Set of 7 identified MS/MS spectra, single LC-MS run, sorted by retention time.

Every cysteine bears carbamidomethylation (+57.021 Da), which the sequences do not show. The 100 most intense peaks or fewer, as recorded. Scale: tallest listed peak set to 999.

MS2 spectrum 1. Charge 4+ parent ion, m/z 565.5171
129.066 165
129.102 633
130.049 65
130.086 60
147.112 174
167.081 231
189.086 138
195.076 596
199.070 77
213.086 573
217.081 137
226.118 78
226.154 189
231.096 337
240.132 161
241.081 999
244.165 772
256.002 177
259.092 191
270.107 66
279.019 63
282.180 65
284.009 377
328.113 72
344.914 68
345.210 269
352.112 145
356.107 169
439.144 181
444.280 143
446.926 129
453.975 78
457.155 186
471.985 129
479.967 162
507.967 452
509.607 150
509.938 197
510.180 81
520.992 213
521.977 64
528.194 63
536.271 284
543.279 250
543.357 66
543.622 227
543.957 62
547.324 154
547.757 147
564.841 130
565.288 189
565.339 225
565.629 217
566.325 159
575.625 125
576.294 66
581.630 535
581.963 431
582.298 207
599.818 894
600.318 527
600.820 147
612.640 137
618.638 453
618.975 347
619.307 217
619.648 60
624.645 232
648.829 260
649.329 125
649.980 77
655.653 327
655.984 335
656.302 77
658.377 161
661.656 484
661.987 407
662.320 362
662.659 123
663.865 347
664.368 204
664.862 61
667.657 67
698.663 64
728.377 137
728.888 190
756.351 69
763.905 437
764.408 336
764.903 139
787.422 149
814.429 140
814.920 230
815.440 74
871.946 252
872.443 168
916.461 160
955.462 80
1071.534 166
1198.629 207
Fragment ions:
y1 +K: 147.112
y2 +P: 244.165
y3 +T: 345.210
y4 +V: 444.280
y6 +DV: 658.377
y7 +E: 787.422
y8 +E: 916.461
y11 +PGK: 1198.629
y11++: 599.818
y12++ +K: 663.865
y14++ +AE: 763.905
y14+++: 509.607
y15++ +T: 814.429
y16++ +D: 871.946
y16+++: 581.630
y17+++ +E: 624.645
y18+++ +E: 667.657
b2 +EE: 259.092
y1-H2O: 129.102
y1-NH3: 130.086
y2-H2O: 226.154
b2-H2O: 241.081
a2: 231.096
y14+++ iso1: 509.938
y16+++ iso1: 581.963
y16+++ iso2: 582.298
y11++ iso1: 600.318
y11++ iso2: 600.820
y12++ iso1: 664.368
y14++ iso1: 764.408
y14++ iso2: 764.903
y16++ iso1: 872.443
Likeliest peptide: EEEEDTAEKPGKEEDVVTPK (confidence 0.99)
Mods: none; Monoisotopic mass: 2258.0438 Da; Species: Homo sapiens; Neutral mass: 2258.039 Da

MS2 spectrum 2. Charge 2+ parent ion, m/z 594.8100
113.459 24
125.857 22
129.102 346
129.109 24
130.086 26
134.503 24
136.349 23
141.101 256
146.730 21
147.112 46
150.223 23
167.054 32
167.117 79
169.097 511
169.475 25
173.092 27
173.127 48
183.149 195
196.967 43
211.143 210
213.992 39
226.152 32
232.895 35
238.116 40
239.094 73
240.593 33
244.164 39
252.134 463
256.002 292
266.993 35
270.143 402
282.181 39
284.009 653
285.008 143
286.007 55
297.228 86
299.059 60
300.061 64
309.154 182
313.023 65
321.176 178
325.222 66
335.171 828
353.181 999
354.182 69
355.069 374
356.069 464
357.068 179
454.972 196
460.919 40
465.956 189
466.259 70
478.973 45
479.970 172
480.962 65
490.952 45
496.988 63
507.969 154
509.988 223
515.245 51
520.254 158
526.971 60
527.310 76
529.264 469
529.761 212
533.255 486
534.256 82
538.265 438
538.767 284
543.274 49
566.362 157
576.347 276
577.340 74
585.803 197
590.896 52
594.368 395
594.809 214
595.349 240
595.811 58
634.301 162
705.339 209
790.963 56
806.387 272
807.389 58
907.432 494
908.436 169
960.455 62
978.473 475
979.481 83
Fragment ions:
y1 +K: 147.112
y3 +SS: 321.176
y5 +PD: 533.255
y6 +T: 634.301
y7 +A: 705.339
y8 +T: 806.387
y9 +T: 907.432
y10 +A: 978.473
y11++ +P: 538.265
b2 +LP: 211.143
b3 +A: 282.181
y1-H2O: 129.102
y1-NH3: 130.086
y5-H2O: 515.245
y10-H2O: 960.455
y11-H2O++: 529.264
b5-H2O: 466.259
a2: 183.149
precursor-H2O++: 585.803
precursor++: 594.809
internal-PAT-H2O: 252.134
internal-PAT: 270.143
internal-PATTAT: 543.274
y11-H2O++ iso1: 529.761
y5 iso1: 534.256
y11++ iso1: 538.767
y8 iso1: 807.389
y9 iso1: 908.436
y10 iso1: 979.481
Likeliest peptide: LPATTATPDSSK (confidence 0.99)
Mods: none; Monoisotopic mass: 1187.6034 Da; Species: Homo sapiens; Neutral mass: 1187.605 Da

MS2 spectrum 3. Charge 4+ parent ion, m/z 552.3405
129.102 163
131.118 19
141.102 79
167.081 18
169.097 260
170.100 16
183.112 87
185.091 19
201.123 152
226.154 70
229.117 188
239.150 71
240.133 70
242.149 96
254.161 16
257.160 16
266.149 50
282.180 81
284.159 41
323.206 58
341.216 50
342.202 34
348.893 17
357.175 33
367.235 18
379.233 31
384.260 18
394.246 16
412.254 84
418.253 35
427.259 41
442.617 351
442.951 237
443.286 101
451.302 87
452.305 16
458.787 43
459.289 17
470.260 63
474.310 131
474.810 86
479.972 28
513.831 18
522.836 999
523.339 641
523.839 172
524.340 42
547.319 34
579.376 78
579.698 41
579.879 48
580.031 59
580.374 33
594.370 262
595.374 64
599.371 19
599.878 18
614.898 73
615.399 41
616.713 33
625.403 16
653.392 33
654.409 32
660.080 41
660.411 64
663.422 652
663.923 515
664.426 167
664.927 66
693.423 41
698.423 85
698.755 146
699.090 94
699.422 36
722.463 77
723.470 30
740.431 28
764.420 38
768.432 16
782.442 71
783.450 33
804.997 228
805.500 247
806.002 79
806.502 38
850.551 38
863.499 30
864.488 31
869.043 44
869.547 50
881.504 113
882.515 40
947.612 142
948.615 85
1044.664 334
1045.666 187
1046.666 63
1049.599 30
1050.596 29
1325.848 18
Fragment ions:
y3 +PPK: 341.216
y5 +PR: 594.370
y6 +K: 722.463
y7 +K: 850.551
y8 +P: 947.612
y8++: 474.310
y9 +P: 1044.664
y9++: 522.836
y9+++: 348.893
y10++ +I: 579.376
y11++ +A: 614.898
y12 +P: 1325.848
y12++: 663.422
y12+++: 442.617
y15++ +PSV: 804.997
y16++ +K: 869.043
y16+++: 579.698
y18+++ +LQ: 660.080
y19+++ +D: 698.423
b2 +LD: 229.117
b3 +L: 342.202
b4 +Q: 470.260
b7 +KPS: 782.442
b8 +V: 881.504
b10 +PA: 1049.599
y1-H2O: 129.102
y2-H2O: 226.154
y3-H2O: 323.206
b7-H2O: 764.420
b8-H2O: 863.499
b8-NH3: 864.488
a2: 201.123
internal-PA-CO: 141.102
internal-PS-H2O: 167.081
internal-PA: 169.097
internal-PS: 185.091
internal-LQ: 242.149
internal-PR: 254.161
internal-QK: 257.160
internal-PSV-H2O: 266.149
internal-PAI: 282.180
internal-PSV: 284.159
internal-DLQ: 357.175
internal-PAIP: 379.233
internal-KPSV: 412.254
internal-PPKK: 451.302
internal-PA iso1: 170.100
y12+++ iso1: 442.951
y12+++ iso2: 443.286
internal-PPKK iso1: 452.305
y8++ iso1: 474.810
y9++ iso1: 523.339
y9++ iso2: 523.839
y9++ iso3: 524.340
y10++ iso1: 579.879
y16+++ iso1: 580.031
y5 iso1: 595.374
y11++ iso1: 615.399
y18+++ iso1: 660.411
y12++ iso1: 663.923
y12++ iso2: 664.426
y12++ iso3: 664.927
y19+++ iso1: 698.755
y19+++ iso2: 699.090
y19+++ iso3: 699.422
y6 iso1: 723.470
b7 iso1: 783.450
y15++ iso1: 805.500
y15++ iso2: 806.002
y15++ iso3: 806.502
y16++ iso1: 869.547
b8 iso1: 882.515
y8 iso1: 948.615
y9 iso1: 1045.666
y9 iso2: 1046.666
b10 iso1: 1050.596
Likeliest peptide: LDLQKPSVPAIPPKKPRPPK (confidence 0.99)
Mods: none; Monoisotopic mass: 2205.3361 Da; Species: Homo sapiens; Neutral mass: 2205.333 Da

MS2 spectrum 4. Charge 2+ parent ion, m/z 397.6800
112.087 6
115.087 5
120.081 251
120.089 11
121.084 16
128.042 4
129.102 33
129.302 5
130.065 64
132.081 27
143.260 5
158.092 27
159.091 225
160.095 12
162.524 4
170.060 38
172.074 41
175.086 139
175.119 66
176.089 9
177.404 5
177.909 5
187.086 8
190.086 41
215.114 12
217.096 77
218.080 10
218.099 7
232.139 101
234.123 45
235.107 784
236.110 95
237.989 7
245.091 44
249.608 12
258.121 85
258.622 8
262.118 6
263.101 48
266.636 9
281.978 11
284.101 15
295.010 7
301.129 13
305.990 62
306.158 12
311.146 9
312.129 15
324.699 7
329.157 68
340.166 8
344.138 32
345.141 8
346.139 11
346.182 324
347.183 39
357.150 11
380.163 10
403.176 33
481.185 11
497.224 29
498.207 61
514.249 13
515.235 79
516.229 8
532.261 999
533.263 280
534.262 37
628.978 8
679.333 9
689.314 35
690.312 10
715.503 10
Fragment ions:
y1 +R: 175.119
y2 +G: 232.139
y3 +N: 346.182
y4 +W: 532.261
y4++: 266.636
y5 +F: 679.333
y5++: 340.166
b2 +N[Deamidated]F: 263.101
y1-NH3: 158.092
y2-NH3: 215.114
y3-NH3: 329.157
y4-H2O: 514.249
y4-NH3: 515.235
y4-NH3++: 258.121
b2-H2O: 245.091
a2: 235.107
internal-WN: 301.129
immonium R-NH3: 112.087
immonium F: 120.081
immonium W: 159.091
immonium F iso1: 121.084
immonium W iso1: 160.095
a2 iso1: 236.110
y4-NH3++ iso1: 258.622
y3 iso1: 347.183
y4 iso1: 533.263
y4 iso2: 534.262
Likeliest peptide: N[Deamidated]FWNGR (confidence 0.95)
Mods: deamidation on N1; Monoisotopic mass: 793.3507 Da; Neutral mass: 793.345 Da

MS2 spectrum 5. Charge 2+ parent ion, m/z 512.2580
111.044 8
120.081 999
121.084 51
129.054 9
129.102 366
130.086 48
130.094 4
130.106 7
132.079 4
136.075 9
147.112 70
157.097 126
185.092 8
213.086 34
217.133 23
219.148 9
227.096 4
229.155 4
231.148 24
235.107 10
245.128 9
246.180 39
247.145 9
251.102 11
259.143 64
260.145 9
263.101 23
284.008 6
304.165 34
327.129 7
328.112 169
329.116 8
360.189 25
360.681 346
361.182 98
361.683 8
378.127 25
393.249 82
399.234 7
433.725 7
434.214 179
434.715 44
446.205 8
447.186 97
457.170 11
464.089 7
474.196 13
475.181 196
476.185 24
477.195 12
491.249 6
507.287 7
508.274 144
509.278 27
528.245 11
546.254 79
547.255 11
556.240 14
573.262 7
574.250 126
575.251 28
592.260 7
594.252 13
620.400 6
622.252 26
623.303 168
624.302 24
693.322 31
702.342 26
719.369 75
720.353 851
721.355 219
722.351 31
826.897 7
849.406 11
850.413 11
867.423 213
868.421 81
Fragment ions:
y1 +K: 147.112
y2 +V: 246.180
y3 +F: 393.249
y4 +N[Deamidated]: 508.274
y5 +D: 623.303
y6 +P: 720.353
y6++: 360.681
y7 +F: 867.423
y7++: 434.214
b2 +GV: 157.097
b3 +F: 304.165
y1-NH3: 130.086
y2-NH3: 229.155
y4-NH3: 491.249
y6-H2O: 702.342
y7-H2O: 849.406
a2: 129.102
internal-PD-CO: 185.092
internal-PD: 213.086
internal-FP-CO: 217.133
internal-VF-CO: 219.148
internal-N[Deamidated]F-CO: 235.107
internal-FP: 245.128
internal-VF: 247.145
internal-N[Deamidated]F: 263.101
internal-PDN[Deamidated]: 328.112
internal-DN[Deamidated]F: 378.127
internal-FPDN[Deamidated]: 475.181
internal-DN[Deamidated]FV: 477.195
internal-PDN[Deamidated]FV: 574.250
immonium F: 120.081
immonium F iso1: 121.084
a2 iso1: 130.106
internal-PDN[Deamidated] iso1: 329.116
y6++ iso1: 361.182
y6++ iso2: 361.683
y7++ iso1: 434.715
internal-FPDN[Deamidated] iso1: 476.185
y4 iso1: 509.278
internal-PDN[Deamidated]FV iso1: 575.251
y5 iso1: 624.302
y6 iso1: 721.355
y7-H2O iso1: 850.413
y7 iso1: 868.421
Likeliest peptide: GVFPDN[Deamidated]FVK (confidence 0.99)
Mods: deamidation on N6; Monoisotopic mass: 1022.5073 Da; Species: Homo sapiens; Neutral mass: 1022.501 Da

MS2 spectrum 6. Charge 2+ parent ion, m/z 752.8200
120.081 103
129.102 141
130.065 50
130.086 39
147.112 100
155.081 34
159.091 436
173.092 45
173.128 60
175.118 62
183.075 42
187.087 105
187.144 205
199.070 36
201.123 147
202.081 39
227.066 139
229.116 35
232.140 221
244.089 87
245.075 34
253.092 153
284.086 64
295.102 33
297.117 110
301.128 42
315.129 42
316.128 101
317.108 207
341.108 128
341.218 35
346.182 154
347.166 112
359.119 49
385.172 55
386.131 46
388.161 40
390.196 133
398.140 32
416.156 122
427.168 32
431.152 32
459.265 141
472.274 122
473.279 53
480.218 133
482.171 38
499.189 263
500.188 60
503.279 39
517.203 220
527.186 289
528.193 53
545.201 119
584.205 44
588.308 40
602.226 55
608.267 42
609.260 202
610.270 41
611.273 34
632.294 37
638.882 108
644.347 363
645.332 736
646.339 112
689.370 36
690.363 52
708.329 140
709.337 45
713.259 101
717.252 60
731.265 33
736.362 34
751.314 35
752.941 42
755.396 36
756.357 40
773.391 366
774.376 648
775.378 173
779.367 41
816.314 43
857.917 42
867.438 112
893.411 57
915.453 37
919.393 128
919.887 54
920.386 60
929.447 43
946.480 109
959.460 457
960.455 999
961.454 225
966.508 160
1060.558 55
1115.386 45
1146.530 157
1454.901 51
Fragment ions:
y1 +R: 175.118
y2 +G: 232.140
y3 +N: 346.182
y4 +I: 459.265
y5 +Q[Deamidated]: 588.308
y6 +G: 645.332
y7 +E: 774.376
y8 +W: 960.455
y9 +W: 1146.530
b2 +ED: 245.075
b4 +GG: 359.119
b5 +W: 545.201
b6 +W: 731.265
y7-H2O: 756.357
b2-H2O: 227.066
b3-H2O: 284.086
b4-H2O: 341.108
b5-H2O: 527.186
b6-H2O: 713.259
a5: 517.203
internal-GGW: 301.128
internal-WE: 316.128
internal-DGGW: 416.156
immonium W: 159.091
b5-H2O iso1: 528.193
y6 iso1: 646.339
y7 iso1: 775.378
y8 iso1: 961.454
Likeliest peptide: EDGGWWEGQ[Deamidated]INGR (confidence 0.85) / EDGGWWEGQIN[Deamidated]GR (confidence 0.05)
Mods: deamidation on Q9; Monoisotopic mass: 1503.6379 Da; Species: Homo sapiens; Neutral mass: 1503.625 Da

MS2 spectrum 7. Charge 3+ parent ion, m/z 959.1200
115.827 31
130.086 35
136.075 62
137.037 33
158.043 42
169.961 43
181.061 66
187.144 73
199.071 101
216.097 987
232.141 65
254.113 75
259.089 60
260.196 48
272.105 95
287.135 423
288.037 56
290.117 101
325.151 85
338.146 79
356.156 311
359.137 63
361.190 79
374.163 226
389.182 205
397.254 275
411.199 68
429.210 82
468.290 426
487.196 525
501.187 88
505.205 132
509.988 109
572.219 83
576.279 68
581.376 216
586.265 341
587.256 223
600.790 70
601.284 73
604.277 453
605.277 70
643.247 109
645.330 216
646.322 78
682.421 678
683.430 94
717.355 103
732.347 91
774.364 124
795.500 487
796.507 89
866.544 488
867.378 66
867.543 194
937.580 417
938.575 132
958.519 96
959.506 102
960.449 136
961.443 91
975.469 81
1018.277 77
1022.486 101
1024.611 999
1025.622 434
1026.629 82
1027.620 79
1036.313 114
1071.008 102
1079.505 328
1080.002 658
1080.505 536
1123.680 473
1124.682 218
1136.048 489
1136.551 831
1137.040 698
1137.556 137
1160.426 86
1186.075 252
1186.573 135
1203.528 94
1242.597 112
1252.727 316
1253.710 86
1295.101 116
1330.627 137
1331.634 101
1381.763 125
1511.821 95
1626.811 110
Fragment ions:
y2 +LK: 260.196
y3 +H: 397.254
y4 +A: 468.290
y5 +L: 581.376
y6 +T: 682.421
y7 +L: 795.500
y8 +A: 866.544
y9 +A: 937.580
y10 +S: 1024.611
y11 +V: 1123.680
y12 +E: 1252.727
y13 +E: 1381.763
y19++: 1022.486
y20++ +N[Deamidated]: 1080.002
y21++ +I: 1136.551
y22++ +V: 1186.075
y24++ +SM: 1295.101
y25++ +A: 1330.627
b2 +SQ: 216.097
b3 +A: 287.135
b4 +S: 374.163
b5 +M: 505.205
b6 +V: 604.277
b7 +I: 717.355
y1-NH3: 130.086
y23-H2O++: 1242.597
b2-NH3: 199.071
b4-H2O: 356.156
b5-H2O: 487.196
b6-H2O: 586.265
a6: 576.279
internal-EE: 259.089
internal-ASM-H2O: 272.105
internal-ASM: 290.117
internal-ASMV: 389.182
b6 iso1: 605.277
y6 iso1: 683.430
y7 iso1: 796.507
y8 iso1: 867.543
y9 iso1: 938.575
y10 iso1: 1025.622
y10 iso2: 1026.629
y20++ iso1: 1080.505
y11 iso1: 1124.682
y22++ iso1: 1186.573
Likeliest peptide: SQASMVIN[Deamidated]SDTDDEEEVSAALTLAHLK (confidence 0.99)
Mods: deamidation on N8; Monoisotopic mass: 2874.3441 Da; Species: Homo sapiens; Neutral mass: 2874.338 Da

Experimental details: Material from Homo sapiens was analysed. The digestion used trypsin. Fragmentation was carried out by HCD.